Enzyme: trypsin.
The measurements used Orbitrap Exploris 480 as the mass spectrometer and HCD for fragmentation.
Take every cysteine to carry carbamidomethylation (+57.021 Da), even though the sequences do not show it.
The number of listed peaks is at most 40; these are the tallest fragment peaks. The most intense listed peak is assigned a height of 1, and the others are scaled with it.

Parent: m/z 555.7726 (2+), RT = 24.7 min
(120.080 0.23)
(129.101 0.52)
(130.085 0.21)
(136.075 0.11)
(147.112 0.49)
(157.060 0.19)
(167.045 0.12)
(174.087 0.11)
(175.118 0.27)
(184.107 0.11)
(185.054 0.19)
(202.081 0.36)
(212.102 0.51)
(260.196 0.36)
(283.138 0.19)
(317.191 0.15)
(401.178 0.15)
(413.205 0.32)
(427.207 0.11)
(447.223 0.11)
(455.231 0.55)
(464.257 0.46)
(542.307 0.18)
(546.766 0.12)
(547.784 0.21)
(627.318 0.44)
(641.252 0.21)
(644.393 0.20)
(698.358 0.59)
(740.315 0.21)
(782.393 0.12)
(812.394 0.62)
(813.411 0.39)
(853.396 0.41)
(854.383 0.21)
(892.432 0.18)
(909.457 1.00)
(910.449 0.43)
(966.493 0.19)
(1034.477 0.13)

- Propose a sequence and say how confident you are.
  #1 SNPNAYFAAR (confident, 99%)

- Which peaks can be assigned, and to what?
  909.457 y8, 812.394 y7, 698.358 y6, 455.231 y8++, 212.102 internal NP, 464.257 y4, 627.318 y5, 202.081 b2, 175.118 y1, 120.080 imm. F, 283.138 internal PNA, 185.054 b2-NH3, 892.432 y8-NH3, 317.191 y3, 546.766 parent-H2O++, 184.107 internal NP-CO, 136.075 imm. Y, 174.087 a2